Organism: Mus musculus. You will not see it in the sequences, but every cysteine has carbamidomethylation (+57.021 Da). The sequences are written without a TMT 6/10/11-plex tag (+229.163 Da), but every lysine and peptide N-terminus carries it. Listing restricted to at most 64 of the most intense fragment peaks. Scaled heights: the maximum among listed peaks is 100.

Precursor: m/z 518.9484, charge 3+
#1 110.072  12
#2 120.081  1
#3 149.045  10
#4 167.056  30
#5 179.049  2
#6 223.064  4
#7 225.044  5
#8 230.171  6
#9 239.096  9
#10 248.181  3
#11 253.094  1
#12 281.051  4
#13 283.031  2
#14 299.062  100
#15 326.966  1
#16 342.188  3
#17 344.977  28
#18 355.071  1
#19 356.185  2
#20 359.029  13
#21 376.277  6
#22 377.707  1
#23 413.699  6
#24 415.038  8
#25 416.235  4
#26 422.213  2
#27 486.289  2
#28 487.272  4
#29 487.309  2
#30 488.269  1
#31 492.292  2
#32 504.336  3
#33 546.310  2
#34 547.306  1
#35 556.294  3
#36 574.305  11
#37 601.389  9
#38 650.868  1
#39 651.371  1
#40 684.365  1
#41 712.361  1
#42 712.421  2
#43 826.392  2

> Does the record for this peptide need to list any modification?
Yes. Present: deamidation on N2.

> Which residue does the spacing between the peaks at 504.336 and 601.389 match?
Taking the difference yields 97.053, in agreement with proline (P), residue mass 97.053.

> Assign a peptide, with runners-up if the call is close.
AN(deam)ASHDQPQK
P(correct): 99%
Could also be: nothing close

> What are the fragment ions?
110.072 = imm. H, 230.171 = cleaved tag, 356.185 = b5^2+, 376.277 = y1, 413.699 = b6^2+, 416.235 = b2, 487.272 = b3, 487.309 = y2-NH3, 488.269 = b3 isotope, 504.336 = y2, 546.310 = a4, 547.306 = a4 isotope, 556.294 = b4-H2O, 574.305 = b4, 601.389 = y3, 712.421 = y4-NH3, 826.392 = b6

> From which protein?
V-type immunoglobulin domain-containing suppressor of T-cell activation (Vsir, Q9D659), residues 106 to 115.

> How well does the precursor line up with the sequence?
Error +1.9 ppm vs. calculated m/z 518.9474.